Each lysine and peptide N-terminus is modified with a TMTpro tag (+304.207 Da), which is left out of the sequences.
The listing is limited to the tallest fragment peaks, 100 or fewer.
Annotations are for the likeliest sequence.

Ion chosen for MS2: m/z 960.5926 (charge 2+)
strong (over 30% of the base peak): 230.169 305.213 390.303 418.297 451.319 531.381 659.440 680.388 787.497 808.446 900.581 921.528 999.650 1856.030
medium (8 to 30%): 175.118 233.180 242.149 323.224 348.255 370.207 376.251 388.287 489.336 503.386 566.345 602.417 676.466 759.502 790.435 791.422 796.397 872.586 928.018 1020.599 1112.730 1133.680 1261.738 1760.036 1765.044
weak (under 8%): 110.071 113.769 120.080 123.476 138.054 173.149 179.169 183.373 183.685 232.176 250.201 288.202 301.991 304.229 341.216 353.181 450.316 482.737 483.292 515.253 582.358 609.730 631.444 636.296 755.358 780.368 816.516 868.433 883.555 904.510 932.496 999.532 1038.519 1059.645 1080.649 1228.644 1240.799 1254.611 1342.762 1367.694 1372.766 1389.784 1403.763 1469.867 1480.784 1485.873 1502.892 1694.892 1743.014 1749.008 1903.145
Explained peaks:
418.297: b1
787.497: b4
451.319: y1
999.650: b6
900.581: b5
531.381: b2
305.213: cleaved tag
390.303: a1
808.446: y4
659.440: b3
921.528: y5
680.388: y3
1112.730: b7
1020.599: y6
566.345: y2
791.422: y4-NH3
872.586: a5
370.207: int(IQQ)
1133.680: y7
242.149: int(IQ)
503.386: a2
790.435: y4-H2O
1261.738: y8
759.502: a4
1372.766: y9-NH3
1502.892: y10
483.292: int(IQQI)
1240.799: b8
883.555: b5-NH3
1469.867: b10
631.444: a3
904.510: y5-NH3
341.216: int(QIV)
Putative peptide: IIQQIVIQNDK
Posterior probability: 0.99
Competing matches: -
Modifications: only the fixed ones
Elemental formula: C74[13C]14H152N18[15N]4O24
Monoisotopic mass: 1919.1701 Da
Explained intensity: 67%
Bonds covered: 10 of 10
Source protein: Disheveled-associated activator of morphogenesis 1 (Daam1, Q8BPM0)
Protein positions: 408-418
Protein's organism: Mus musculus
Residues the ladder does not order: none

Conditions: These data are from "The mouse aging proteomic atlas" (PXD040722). Sample from Mus musculus. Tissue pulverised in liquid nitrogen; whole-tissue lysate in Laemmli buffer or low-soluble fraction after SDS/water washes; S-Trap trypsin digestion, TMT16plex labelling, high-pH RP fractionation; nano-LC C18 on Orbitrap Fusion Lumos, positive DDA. Sample conditions: strain: C57BL/6J; genotype: wild type; mixed in run: ages 6, 15, 24 and 30 months. The peptides come from proteins digested with trypsin. Mass spectrometer used: Orbitrap Fusion Lumos.